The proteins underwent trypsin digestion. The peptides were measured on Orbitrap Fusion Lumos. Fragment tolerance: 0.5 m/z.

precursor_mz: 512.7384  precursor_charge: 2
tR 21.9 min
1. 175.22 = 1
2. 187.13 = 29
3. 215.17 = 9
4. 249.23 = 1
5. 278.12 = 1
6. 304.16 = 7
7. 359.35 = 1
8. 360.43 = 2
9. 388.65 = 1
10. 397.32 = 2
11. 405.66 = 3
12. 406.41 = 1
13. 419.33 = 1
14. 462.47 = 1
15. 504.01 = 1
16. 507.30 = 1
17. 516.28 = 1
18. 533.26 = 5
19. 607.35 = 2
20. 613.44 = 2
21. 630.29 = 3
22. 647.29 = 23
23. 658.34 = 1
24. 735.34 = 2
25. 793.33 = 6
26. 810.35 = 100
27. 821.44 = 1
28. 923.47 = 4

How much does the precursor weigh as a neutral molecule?
1023.462 Da, which is the difference m/z − 1.00728 multiplied by 2.

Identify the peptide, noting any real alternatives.
TLYNNDER (firm, 99%)

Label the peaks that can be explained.
| m/z | ion |
|---|---|
| 810.35 | y6+ |
| 187.13 | a2+ |
| 647.29 | y5+ |
| 215.17 | b2+ |
| 304.16 | y2+ |
| 793.33 | y6-NH3+ |
| 533.26 | y4+ |
| 923.47 | y7+ |
| 630.29 | y5-NH3+ |
| 405.66 | y6++ |

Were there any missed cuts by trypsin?
No, none.

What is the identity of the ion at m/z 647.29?
Ion y5+ is the peak at m/z 647.29: the last 5 residues (NNDER), charge 1+.

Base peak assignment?
m/z 810.35 corresponds to y6+, i.e. the last 6 residues (YNNDER), charge 1+.

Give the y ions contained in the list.
y2, y4, y5, y6 and y7.